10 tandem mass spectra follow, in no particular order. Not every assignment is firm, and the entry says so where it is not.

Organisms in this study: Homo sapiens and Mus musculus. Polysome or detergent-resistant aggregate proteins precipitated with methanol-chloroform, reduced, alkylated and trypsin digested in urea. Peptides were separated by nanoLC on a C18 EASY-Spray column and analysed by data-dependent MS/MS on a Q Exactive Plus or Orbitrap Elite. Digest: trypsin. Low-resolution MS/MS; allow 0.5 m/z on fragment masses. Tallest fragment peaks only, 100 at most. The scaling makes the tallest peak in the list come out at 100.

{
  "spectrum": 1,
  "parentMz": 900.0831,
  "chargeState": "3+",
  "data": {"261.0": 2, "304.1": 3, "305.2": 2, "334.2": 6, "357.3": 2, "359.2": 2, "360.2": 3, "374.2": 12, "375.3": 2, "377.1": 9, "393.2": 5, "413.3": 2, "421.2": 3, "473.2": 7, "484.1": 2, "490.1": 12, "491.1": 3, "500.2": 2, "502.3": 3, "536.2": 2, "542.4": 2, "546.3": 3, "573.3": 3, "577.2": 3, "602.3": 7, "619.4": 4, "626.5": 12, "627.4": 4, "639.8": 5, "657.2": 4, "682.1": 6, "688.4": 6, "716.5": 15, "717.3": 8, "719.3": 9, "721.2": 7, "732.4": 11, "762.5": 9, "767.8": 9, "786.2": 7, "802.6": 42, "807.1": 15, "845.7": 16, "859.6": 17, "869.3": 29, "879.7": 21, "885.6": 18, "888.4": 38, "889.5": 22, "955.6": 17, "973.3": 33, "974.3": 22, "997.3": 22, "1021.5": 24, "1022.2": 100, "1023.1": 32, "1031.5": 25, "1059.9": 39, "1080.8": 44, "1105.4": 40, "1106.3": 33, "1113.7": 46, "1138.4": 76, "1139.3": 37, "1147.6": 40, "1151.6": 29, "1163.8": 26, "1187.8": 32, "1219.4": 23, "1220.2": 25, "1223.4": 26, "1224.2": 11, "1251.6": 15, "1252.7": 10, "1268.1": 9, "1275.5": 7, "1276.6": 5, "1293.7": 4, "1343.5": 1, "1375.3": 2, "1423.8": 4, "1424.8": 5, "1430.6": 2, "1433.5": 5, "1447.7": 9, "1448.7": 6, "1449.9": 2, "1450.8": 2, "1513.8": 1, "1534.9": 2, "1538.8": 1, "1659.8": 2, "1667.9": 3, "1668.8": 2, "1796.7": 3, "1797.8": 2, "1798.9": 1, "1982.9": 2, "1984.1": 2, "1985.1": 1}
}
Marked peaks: 261.0 y2 +NK | 374.2 y3 +L | 602.3 y5 +EV | 716.5 y6 +N | 1031.5 y8 +EW | 1447.7 y12 | 802.6 y13 2+ +R | 997.3 y16 2+ +YII | 1105.4 y18 2+ +SE | 377.1 b3 +[Carbamyl]-SMD | 490.1 b4 +L | 577.2 b5 +S | 869.3 b7 +EY | 1251.6 b10 +IIR | 626.5 b10 2+ | 1423.8 b12 +GD | 1667.9 b14 +DE | 1796.7 b15 +E | 1982.9 b16 +W | 1113.7 b18 2+ +NE | 357.3 y3-NH3 | 1430.6 y12-NH3 | 1219.4 y20 2+ or b20 2+ | 375.3 y3 isotope | 491.1 b4 isotope | 717.3 y6 isotope | 1252.7 b10 isotope | 1448.7 y12 isotope | 1668.8 b14 isotope | 1797.8 b15 isotope | 1984.1 b16 isotope
Peptide matches:
1) [Carbamyl]-SMDLSEYIIRGDDEEWNEVLNK [80%]

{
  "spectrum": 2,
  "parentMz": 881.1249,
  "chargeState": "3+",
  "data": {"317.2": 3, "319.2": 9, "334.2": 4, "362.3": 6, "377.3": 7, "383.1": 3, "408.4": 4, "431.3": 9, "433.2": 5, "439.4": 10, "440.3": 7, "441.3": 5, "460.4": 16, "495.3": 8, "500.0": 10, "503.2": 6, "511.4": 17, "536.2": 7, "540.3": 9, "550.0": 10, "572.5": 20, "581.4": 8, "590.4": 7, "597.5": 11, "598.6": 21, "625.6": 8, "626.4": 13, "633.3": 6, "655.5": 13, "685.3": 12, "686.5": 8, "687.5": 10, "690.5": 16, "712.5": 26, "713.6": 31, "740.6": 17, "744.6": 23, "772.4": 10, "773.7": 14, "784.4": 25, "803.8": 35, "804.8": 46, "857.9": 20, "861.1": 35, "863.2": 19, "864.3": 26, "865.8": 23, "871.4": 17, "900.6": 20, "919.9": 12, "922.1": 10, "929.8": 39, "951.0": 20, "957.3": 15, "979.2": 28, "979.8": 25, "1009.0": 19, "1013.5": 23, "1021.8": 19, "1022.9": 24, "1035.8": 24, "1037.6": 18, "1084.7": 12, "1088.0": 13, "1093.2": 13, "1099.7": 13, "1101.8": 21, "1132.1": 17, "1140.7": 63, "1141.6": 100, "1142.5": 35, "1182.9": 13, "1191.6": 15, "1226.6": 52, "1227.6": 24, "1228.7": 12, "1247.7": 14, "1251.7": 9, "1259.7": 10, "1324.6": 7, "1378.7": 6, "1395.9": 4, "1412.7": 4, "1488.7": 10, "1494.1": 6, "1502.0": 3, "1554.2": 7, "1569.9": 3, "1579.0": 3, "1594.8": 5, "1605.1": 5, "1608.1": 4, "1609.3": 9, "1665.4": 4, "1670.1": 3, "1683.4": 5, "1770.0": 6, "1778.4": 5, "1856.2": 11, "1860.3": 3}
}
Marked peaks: 598.6 y5 | 712.5 y6 +N | 1021.8 y9 +PVL | 865.8 y15 2+ | 929.8 y16 2+ +Q | 979.2 y17 2+ +V | 1035.8 y18 2+ +L | 1140.7 y20 2+ +PL | 1226.6 y22 2+ +GN | 362.3 b3 +[Carbamyl]-FGN | 572.5 b5 +PL | 784.4 b7 +LV | 1022.9 b18 2+ | 581.4 y5-NH3 | 744.6 b13-H2O 2+ | 334.2 a3 | 431.3 a4 | 685.3 b6 or y12-H2O 2+
Peptide matches:
1) [Carbamyl]-FGNPLLVQDVESYDPVLNPVLNR [40%]

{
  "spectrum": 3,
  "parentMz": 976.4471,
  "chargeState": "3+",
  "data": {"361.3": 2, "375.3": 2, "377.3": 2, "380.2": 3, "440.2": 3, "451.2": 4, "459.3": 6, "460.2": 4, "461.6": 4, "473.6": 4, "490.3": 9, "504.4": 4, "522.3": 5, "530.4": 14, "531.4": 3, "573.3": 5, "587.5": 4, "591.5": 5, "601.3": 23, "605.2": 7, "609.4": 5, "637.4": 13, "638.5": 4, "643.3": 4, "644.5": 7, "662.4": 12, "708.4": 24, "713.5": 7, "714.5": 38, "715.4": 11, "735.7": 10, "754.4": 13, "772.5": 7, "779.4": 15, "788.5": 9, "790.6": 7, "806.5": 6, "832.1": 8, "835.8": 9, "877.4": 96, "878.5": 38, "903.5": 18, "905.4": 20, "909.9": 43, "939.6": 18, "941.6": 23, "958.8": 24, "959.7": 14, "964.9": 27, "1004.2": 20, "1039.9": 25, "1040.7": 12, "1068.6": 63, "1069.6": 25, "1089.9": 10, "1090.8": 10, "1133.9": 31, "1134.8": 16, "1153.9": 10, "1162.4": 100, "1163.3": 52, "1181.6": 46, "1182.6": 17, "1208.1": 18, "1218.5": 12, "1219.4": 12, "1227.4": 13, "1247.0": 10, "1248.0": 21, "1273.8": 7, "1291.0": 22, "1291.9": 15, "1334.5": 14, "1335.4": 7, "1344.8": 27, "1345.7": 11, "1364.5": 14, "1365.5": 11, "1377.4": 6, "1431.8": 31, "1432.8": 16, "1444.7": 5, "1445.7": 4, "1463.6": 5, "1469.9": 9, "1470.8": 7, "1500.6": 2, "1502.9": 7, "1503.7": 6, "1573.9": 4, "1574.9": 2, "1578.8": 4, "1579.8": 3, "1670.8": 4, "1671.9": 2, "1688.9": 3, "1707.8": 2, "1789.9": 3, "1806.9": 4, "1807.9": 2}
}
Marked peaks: 361.3 y3 +VSR | 790.6 y6 +QWD | 1068.6 y8 +DY | 1444.7 y12 | 1004.2 y17 2+ | 1039.9 y18 2+ +A | 1089.9 y19 2+ +T | 1162.4 y21 2+ +GS | 1218.5 y22 2+ +I | 1247.0 y23 2+ +G | 1291.0 y24 2+ +S | 1364.5 y25 2+ +F | 605.2 b6 | 459.3 y4-NH3 | 772.5 y6-H2O | 903.5 b10-H2O | 662.4 y5 or b7 | 1133.9 y20 2+ or b22 2+ | 1445.7 y12 isotope
Peptide matches:
1) SIFSGIGSTAEPVSQSTTSDYQWDVSR, carrying a sodium ion in place of a proton (+21.982 Da) at an undetermined site [90%]

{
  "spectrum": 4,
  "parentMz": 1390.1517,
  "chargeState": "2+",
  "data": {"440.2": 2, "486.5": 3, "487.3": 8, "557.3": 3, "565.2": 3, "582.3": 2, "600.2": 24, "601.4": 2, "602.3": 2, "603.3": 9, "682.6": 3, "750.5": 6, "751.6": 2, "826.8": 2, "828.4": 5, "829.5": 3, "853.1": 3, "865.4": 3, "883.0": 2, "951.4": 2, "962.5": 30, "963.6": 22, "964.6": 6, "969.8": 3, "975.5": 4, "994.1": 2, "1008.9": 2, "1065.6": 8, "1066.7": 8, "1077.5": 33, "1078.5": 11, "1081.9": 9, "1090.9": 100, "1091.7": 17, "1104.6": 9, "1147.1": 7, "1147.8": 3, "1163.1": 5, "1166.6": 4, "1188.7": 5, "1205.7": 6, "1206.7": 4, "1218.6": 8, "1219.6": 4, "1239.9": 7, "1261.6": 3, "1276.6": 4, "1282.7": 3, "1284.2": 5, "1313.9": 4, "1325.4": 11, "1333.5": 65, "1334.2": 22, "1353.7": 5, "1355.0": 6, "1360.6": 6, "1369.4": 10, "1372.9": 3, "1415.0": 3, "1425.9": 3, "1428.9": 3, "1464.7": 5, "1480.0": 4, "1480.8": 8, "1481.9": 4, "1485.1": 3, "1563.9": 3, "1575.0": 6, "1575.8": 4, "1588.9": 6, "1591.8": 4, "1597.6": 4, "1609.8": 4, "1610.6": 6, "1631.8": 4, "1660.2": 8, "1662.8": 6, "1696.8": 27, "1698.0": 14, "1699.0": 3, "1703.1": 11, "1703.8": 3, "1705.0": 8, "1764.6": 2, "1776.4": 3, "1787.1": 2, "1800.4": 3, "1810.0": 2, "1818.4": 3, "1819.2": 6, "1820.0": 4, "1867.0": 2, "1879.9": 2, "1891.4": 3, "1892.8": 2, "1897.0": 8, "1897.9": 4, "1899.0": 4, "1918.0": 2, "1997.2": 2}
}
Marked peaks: 603.3 y7 | 750.5 y8 +F | 962.5 y10 +PD | 1077.5 y11 +D | 1205.7 y12 +Q | 1480.8 y14 +QF | 1609.8 y15 +E | 1696.8 y16 +S | 1090.9 y20 2+ | 1333.5 y25 2+ | 487.3 b5 | 600.2 b6 +I | 1575.0 b14 | 1703.1 b15 +Q | 1188.7 y12-NH3 | 1591.8 y15-H2O | 1879.9 y18-NH3 | 1081.9 y20-H2O 2+ | 582.3 b6-H2O | 1065.6 b10-H2O | 1066.7 b10-NH3 | 601.4 b6 isotope | 751.6 y8 isotope | 963.6 y10 isotope | 1078.5 y11 isotope | 1206.7 y12 isotope | 1481.9 y14 isotope | 1575.8 b14 isotope
Peptide matches:
1) [Carbamyl]-ASGDLIPWTVSEQFQDPDFGGLSGGR [80%]

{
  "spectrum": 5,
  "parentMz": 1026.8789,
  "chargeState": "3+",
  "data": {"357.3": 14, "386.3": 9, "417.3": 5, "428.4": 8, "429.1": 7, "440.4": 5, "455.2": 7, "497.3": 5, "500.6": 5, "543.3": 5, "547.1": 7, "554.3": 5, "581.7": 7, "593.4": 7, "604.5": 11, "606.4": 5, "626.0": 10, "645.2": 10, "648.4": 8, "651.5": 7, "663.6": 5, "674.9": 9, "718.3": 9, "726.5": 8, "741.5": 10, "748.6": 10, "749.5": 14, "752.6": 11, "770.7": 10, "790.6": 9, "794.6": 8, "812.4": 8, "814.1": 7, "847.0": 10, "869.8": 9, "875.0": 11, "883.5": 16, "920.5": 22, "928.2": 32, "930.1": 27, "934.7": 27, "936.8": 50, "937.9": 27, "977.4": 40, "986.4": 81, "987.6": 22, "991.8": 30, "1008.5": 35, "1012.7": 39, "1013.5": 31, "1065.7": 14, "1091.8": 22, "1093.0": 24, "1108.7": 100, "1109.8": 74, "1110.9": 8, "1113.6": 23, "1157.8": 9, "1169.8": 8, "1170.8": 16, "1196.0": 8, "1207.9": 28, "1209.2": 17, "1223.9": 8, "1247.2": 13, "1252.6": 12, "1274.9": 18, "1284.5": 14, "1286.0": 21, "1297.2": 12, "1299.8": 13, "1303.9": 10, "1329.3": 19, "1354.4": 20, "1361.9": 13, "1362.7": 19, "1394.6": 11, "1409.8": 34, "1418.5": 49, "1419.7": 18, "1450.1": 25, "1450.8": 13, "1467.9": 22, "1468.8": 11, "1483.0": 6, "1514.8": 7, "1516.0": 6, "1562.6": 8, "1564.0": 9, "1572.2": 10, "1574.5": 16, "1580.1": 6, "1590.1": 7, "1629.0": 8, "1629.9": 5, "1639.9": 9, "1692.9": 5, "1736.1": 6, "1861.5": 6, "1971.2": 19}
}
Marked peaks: 428.4 y4 | 741.5 y7 +ELA | 1108.7 y10 +PVK[Carbamyl] | 1207.9 y11 +V | 604.5 y11 2+ | 1450.8 y13 +NE | 1564.0 y14 +L | 883.5 y16 2+ +SD | 1113.6 b10 | 1629.0 b15 | 936.8 b17 2+ +NE | 1971.2 b18 +V | 986.4 b18 2+ | 1169.8 b21 2+ +PVK[Carbamyl] | 455.2 b4-NH3 | 749.5 b14-H2O 2+ | 357.3 y3 or b3 | 977.4 b18-H2O 2+ or b18-NH3 2+ | 1361.9 y25 2+ or b25 2+ | 1418.5 y26 2+ or b26 2+ | 1109.8 y10 isotope | 1629.9 b15 isotope
Peptide matches:
1) DKLDGNELDLSLSDLNEVPVK[Carbamyl]ELAALPK [85%]
Share of listed intensity explained: 37%

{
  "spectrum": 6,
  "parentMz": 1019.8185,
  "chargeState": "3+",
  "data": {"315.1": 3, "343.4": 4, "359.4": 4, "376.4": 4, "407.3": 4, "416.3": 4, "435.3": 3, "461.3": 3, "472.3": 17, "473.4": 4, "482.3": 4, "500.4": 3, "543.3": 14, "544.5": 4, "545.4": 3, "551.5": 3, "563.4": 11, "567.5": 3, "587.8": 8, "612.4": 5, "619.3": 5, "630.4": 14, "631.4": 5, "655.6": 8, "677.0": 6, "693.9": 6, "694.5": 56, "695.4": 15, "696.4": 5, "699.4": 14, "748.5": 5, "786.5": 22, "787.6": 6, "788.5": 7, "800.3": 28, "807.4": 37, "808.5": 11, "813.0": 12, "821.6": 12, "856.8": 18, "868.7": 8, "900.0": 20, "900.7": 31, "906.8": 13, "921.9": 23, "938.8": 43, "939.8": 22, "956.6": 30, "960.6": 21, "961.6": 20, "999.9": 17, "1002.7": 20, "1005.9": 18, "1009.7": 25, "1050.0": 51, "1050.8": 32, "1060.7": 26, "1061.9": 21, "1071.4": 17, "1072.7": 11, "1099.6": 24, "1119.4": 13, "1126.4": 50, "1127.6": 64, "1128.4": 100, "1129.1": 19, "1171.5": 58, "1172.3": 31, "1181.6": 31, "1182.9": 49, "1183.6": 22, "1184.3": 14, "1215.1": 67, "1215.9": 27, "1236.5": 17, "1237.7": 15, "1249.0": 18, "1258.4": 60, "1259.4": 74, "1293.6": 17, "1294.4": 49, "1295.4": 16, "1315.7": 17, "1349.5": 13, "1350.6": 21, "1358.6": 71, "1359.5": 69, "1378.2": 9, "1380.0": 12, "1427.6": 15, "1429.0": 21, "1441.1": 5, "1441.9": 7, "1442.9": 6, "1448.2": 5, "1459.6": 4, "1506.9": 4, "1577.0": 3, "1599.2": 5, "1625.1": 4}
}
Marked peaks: 563.4 y5 | 694.5 y6 +M | 807.4 y7 +I | 1009.7 y9 +AM | 1181.6 y11 +GD | 655.6 y12 2+ +K | 800.3 y14 2+ +C[Carbamidomethyl]E | 856.8 y15 2+ +L | 900.0 y16 2+ +S | 956.6 y17 2+ +L | 1005.9 y18 2+ +V | 1127.6 y21 2+ +GVS | 1171.5 y22 2+ +S | 1215.1 y23 2+ +S | 1258.4 y24 2+ +S | 1293.6 y25 2+ +A | 1358.6 y26 2+ +E | 343.4 b3 +[Carbamyl]-SLV | 472.3 b4 +E | 543.3 b5 +A | 630.4 b6 +S | 960.6 b10 | 1060.7 b21 2+ | 1126.4 b22 2+ +M | 1182.9 b23 2+ +I | 1427.6 b27 2+ | 416.3 y4-H2O | 1349.5 y26-H2O 2+ | 612.4 b6-H2O | 699.4 b7-H2O | 786.5 b8-H2O | 1441.9 b15-H2O | 938.8 y8 or b18 2+ | 473.4 b4 isotope | 544.5 b5 isotope | 631.4 b6 isotope | 695.4 y6 isotope | 787.6 b8-H2O isotope | 808.5 y7 isotope | 1442.9 b15-H2O isotope
Peptide matches:
1) [Carbamyl]-SLVEASSSGVSVLSLC[Carbamidomethyl]EKGDAMIMEETGK [85%]
Share of listed intensity explained: 50%

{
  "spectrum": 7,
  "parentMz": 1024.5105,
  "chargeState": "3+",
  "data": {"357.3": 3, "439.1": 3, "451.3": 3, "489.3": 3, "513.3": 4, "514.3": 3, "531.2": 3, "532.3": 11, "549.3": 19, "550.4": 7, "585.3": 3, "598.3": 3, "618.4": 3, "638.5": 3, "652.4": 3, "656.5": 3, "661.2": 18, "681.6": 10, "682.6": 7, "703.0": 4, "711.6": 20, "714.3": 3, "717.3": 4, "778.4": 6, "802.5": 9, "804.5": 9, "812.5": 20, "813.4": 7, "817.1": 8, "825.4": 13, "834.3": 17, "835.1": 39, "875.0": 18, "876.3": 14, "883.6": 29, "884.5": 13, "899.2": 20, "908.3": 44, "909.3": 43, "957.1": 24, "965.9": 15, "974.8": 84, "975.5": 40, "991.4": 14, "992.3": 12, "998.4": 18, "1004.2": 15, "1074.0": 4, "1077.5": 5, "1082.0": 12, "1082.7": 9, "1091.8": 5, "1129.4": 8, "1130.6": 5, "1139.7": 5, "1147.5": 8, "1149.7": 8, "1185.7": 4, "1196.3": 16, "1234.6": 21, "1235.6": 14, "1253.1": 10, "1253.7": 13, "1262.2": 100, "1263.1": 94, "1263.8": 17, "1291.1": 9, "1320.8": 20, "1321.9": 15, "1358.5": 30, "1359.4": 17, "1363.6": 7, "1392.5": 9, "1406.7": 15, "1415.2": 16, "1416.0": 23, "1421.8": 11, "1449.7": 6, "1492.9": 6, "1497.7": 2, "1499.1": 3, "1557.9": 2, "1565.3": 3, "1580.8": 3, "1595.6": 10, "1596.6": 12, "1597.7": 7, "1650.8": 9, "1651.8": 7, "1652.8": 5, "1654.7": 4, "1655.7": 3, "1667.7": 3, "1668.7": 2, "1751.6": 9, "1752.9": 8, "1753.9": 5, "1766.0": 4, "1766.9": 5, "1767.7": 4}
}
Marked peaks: 357.3 y3 +IPK | 681.6 y6 +PQV | 1320.8 y12 | 1421.8 y13 +T | 711.6 y13 2+ | 1492.9 y14 +A | 1149.7 y22 2+ | 1262.2 y24 2+ +PQ | 549.3 b5 | 1147.5 b11 | 1650.8 b16 | 1751.6 b17 +T | 975.5 b19 2+ +PT | 1082.0 b21 2+ +NV | 1139.7 b22 2+ +D | 1196.3 b23 2+ +L | 1358.5 b26 2+ +PQV | 1415.2 b27 2+ +I | 1253.1 y24-H2O 2+ | 531.2 b5-H2O | 1129.4 b11-H2O | 991.4 y19 2+ or y9-NH3 | 550.4 b5 isotope | 1130.6 b11-H2O isotope | 1321.9 y12 isotope | 1651.8 b16 isotope
Peptide matches:
1) FSNSIPQSQTGN[Deamidated]SETATPTNVDLPQVIPK [50%]

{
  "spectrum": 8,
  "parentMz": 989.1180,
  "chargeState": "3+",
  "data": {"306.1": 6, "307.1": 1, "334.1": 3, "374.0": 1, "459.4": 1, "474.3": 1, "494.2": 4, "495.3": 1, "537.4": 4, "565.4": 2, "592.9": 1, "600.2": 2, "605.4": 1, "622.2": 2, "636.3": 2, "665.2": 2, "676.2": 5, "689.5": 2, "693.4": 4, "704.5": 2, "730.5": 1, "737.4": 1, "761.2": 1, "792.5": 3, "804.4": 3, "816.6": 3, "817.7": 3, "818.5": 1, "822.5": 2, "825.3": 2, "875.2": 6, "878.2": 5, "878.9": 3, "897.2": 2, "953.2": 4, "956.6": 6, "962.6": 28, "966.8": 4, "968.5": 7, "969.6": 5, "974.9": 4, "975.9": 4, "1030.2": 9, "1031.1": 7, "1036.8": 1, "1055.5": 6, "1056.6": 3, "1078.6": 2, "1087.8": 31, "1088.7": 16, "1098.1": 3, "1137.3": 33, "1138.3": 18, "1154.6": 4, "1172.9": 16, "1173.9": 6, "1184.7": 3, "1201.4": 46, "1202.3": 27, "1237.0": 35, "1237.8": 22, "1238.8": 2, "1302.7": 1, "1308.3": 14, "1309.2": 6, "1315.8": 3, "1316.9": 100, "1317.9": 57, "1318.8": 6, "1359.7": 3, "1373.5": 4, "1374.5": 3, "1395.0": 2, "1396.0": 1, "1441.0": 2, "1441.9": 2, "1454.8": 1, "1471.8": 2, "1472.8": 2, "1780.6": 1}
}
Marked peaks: 804.4 y7 | 704.5 y12 2+ | 875.2 y15 2+ +NNL | 956.6 y16 2+ +Y | 1030.2 y17 2+ +F | 1087.8 y18 2+ +D | 1137.3 y19 2+ +V | 1172.9 y20 2+ +A | 1201.4 y21 2+ +G | 1237.0 y22 2+ +A | 1316.9 y23 2+ +C[Carbamidomethyl] | 878.2 y23 3+ | 334.1 b2 +[Carbamidomethyl]-YL | 494.2 b3 +C[Carbamidomethyl] | 565.4 b4 +A | 622.2 b5 +G | 693.4 b6 +A | 792.5 b7 +V | 974.9 b16 2+ | 1078.6 y18-H2O 2+ | 306.1 a2 | 495.3 b3 isotope
Peptide matches:
1) [Carbamidomethyl]-YLC[Carbamidomethyl]AGAVDFYNNLENFNVDKEAGER [80%]

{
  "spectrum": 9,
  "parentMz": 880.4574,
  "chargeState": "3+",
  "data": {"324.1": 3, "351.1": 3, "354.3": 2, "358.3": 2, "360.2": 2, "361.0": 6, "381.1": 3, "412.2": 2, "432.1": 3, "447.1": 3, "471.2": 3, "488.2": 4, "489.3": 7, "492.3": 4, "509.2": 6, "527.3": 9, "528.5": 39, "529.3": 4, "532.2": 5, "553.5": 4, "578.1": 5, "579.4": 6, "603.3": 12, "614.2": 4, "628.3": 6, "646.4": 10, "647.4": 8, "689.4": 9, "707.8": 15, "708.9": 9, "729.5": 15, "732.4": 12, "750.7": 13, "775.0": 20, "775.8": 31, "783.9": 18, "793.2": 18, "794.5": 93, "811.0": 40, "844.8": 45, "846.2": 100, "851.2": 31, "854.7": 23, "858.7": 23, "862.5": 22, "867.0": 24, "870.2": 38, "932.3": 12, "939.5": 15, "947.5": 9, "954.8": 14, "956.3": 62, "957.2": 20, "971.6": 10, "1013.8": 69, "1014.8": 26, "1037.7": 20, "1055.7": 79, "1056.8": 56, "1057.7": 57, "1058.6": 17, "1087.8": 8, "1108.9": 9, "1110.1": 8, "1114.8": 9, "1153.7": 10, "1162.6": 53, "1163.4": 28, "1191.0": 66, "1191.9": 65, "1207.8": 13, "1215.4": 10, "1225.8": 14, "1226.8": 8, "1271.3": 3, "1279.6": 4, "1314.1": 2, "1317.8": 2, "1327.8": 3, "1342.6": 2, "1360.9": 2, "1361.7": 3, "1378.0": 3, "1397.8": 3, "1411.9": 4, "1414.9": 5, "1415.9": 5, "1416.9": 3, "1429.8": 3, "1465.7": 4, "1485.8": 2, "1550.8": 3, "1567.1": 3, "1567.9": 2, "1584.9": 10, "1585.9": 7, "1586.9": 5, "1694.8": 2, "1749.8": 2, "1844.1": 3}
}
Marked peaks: 532.2 y4 | 603.3 y5 +A | 732.4 y6 +E | 1055.7 y9 +PLL | 528.5 y9 2+ | 1317.8 y11 +YV | 1414.9 y12 +P | 707.8 y12 2+ | 851.2 y15 2+ +TGK | 956.3 y17 2+ +PI | 1013.8 y18 2+ +D | 1162.6 y21 2+ +PLS | 1191.0 y22 2+ +G | 794.5 y22 3+ | 527.3 b5 | 614.2 b6 +S | 729.5 b7 +D | 939.5 b9 +PI | 1485.8 b14 | 1584.9 b15 +V | 793.2 b15 2+ | 954.8 b18 2+ +PLL | 1397.8 y12-NH3 | 783.9 b15-H2O 2+ | 947.5 y17-NH3 2+ or y17-H2O 2+ | 1225.8 b12 or y23-NH3 2+ | 1056.8 y9 isotope | 1415.9 y12 isotope | 1585.9 b15 isotope
Peptide matches:
1) [Carbamidomethyl]-DSGPLSDPITGKPYVPLLEAEEVR [50%]
2) D[Carbamidomethyl]SGPLSDPITGKPYVPLLEAEEVR [20%]
The doubt is over which residue is modified.

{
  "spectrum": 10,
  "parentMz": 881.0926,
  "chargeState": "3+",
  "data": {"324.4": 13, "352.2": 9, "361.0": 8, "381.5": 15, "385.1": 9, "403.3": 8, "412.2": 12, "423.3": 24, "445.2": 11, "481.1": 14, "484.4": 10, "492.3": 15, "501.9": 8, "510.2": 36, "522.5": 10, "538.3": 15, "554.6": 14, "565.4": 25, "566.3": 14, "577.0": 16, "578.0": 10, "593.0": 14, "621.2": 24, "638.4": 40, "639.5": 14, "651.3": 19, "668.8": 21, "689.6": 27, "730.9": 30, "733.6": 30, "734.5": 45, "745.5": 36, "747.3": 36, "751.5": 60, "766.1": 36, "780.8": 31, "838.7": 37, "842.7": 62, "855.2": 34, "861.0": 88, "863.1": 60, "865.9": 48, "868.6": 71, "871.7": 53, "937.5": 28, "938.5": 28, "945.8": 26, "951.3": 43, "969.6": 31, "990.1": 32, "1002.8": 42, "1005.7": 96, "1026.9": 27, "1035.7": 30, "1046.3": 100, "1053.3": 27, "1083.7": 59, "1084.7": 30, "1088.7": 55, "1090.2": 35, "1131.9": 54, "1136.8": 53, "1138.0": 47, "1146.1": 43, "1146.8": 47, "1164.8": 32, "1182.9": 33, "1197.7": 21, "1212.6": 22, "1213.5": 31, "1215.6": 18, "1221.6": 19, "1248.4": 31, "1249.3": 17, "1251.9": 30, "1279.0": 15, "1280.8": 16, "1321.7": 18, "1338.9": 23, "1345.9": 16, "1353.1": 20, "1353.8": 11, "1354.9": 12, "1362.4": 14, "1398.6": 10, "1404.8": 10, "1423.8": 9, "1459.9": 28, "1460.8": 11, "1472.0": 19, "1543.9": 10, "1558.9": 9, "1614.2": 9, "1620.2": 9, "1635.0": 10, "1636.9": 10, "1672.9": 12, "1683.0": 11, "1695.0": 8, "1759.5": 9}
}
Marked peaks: 510.2 y4 | 638.4 y5 +Q | 751.5 y6 +L | 969.6 y8 +SM | 1083.7 y9 +N | 1345.9 y11 +YV | 745.5 y13 2+ +SG | 1636.9 y14 +F | 352.2 b2 +[Carbamidomethyl]-FF | 538.3 b4 +EG | 734.5 b6 +PV | 1005.7 b9 +TGI | 1459.9 b13 | 1558.9 b14 +V | 1672.9 b15 +N | 1002.8 b18 2+ +SML | 1212.6 b21 2+ +QEY | 1248.4 b22 2+ +A | 492.3 y4-H2O | 871.7 b16-H2O 2+ | 639.5 y5 isotope | 1084.7 y9 isotope | 1460.8 b13 isotope
Peptide matches:
1) [Carbamidomethyl]-FFEGPVTGIFSGYVNSMLQEYAK [75%]